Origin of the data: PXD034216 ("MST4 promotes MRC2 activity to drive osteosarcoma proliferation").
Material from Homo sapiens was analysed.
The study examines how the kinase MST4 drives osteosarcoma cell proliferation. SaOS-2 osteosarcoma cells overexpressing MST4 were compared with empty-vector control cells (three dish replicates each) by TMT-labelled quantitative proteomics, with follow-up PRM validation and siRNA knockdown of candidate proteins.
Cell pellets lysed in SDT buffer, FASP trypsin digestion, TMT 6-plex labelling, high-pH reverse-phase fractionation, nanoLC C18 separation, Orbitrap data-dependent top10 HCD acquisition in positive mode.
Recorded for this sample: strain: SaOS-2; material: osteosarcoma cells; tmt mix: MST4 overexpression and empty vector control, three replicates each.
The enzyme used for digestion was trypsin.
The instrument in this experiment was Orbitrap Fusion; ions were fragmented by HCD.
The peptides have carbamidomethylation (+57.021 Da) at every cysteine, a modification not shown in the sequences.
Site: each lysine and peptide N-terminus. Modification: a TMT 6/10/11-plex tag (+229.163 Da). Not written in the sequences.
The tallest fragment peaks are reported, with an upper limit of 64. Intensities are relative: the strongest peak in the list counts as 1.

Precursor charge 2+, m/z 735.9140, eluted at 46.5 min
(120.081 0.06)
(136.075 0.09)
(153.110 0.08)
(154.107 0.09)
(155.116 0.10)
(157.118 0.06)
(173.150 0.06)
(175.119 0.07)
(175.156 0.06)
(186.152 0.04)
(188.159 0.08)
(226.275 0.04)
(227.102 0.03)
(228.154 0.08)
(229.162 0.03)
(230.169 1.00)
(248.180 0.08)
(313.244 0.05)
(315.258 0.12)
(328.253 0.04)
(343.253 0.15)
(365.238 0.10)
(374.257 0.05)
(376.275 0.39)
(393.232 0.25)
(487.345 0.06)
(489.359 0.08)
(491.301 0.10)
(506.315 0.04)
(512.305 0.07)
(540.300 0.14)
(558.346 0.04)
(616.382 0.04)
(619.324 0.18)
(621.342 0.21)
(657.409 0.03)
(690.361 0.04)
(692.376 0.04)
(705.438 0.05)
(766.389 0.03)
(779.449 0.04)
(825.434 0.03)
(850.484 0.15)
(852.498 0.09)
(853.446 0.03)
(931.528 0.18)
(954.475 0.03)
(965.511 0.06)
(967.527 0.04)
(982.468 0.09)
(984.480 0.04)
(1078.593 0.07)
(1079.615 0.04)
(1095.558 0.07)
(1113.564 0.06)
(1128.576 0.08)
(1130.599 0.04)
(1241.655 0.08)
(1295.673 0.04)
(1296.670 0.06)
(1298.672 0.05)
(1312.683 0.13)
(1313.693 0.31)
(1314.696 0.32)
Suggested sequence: YFPETLDK (firm, 98%)
Modifications: only the fixed ones
Calculated mass: 1469.8172 Da
Error: -2.5 ppm
Intensity explained: 40%
Cleavages seen: 5 of 7
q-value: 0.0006
Source protein: Cytoplasmic dynein 2 heavy chain 1 (DYNC2H1, Q8NCM8)
Protein positions: 319-326
Precursor neutral mass: 1469.813 Da
Order taken from the database: P3-E4, T5-L6
Fragment annotation: 120.08 -> imm. F, 136.08 -> imm. Y, 230.17 -> whole tag, 365.24 -> a1, 376.28 -> y1, 393.23 -> b1, 491.30 -> y2, 512.31 -> a2, 540.30 -> b2, 705.44 -> y4, 766.39 -> b4, 931.53 -> y6, 1078.59 -> y7, 1095.56 -> b7